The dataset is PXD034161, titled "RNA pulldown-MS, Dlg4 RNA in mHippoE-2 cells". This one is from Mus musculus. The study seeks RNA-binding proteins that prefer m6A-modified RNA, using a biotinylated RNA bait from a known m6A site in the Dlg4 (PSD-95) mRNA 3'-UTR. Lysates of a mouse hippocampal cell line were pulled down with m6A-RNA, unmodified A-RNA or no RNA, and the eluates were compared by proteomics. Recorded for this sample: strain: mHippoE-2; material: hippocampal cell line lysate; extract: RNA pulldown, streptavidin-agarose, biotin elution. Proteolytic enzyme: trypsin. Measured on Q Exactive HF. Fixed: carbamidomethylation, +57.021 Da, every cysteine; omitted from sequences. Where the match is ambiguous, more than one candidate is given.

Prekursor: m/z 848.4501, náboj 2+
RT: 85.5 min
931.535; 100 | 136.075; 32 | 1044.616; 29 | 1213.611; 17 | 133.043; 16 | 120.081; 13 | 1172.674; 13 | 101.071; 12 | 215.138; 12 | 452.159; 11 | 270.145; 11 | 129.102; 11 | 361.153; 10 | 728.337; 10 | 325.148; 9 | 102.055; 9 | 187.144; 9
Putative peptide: SLCYQLPALLYAQR
Match confidence: strong, 90%
Other contenders: none
Modified residues: only the fixed ones
Calculated monoisotopic mass: 1694.8814 Da
Error: +2.5 ppm
Explained intensity: 69%
Bond coverage: 4 of 13
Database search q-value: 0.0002
Protein: ATP-dependent DNA helicase Q4 (Recql4, Q75NR7)
Protein positions: 526-539
Organism: Mus musculus
Observed mass: 1694.886 Da
Peak identities:
m/z 931.535: y8
m/z 1044.616: y9
m/z 1172.674: y10
m/z 361.153: b3
m/z 452.159: int CYQ
m/z 101.071: Q immonium
m/z 133.043: C(cam) immonium
m/z 136.075: Y immonium